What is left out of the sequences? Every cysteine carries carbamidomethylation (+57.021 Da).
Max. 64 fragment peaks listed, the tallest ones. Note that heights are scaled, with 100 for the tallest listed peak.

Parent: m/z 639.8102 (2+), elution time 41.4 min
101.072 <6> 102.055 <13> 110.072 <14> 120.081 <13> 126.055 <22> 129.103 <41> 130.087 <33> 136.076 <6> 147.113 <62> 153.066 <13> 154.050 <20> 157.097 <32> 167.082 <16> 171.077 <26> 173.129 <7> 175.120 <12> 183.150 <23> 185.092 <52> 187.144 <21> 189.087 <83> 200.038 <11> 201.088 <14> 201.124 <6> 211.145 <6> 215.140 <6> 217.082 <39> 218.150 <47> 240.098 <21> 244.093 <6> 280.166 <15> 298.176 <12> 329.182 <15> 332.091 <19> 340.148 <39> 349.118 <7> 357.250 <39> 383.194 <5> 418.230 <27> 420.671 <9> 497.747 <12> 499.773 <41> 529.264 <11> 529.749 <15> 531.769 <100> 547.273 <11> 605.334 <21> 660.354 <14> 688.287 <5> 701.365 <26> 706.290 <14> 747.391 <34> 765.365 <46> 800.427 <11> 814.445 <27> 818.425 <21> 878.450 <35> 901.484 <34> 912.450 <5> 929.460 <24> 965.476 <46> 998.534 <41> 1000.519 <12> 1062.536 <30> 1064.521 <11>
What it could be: {"SEPSLCTM(ox)PIK": "secure"}
Calculated mass: 1277.5996 Da | Precursor mass error: +4.9 ppm | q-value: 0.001 | Observed mass: 1277.606 Da | Order taken from the database: S1-E2, T7-M8, P9-I10
Annotated peaks: 102.055 = immonium E | 129.103 = y1-H2O | 130.087 = y1-NH3 | 147.113 = y1 | 189.087 = a2 | 217.082 = b2 | 280.166 = int PSL-H2O | 298.176 = int PSL | 357.250 = y3 | 499.773 = y9-CH4SO^2+ | 531.769 = y9^2+ | 605.334 = y5 | 701.365 = y6-CH4SO | 706.290 = int PSLCTM(ox) | 765.365 = y6 | 814.445 = y7-CH4SO | 878.450 = y7 | 901.484 = y8-CH4SO | 965.476 = y8 | 998.534 = y9-CH4SO | 1062.536 = y9

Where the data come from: Sampled organism(s): Drosophila melanogaster. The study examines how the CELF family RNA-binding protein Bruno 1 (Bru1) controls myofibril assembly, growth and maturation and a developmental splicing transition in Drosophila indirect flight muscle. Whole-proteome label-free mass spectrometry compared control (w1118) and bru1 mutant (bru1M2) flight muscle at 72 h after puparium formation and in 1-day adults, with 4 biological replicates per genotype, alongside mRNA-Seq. Proteins were digested with trypsin. Fragment spectra were generated by HCD and measured on Q Exactive HF.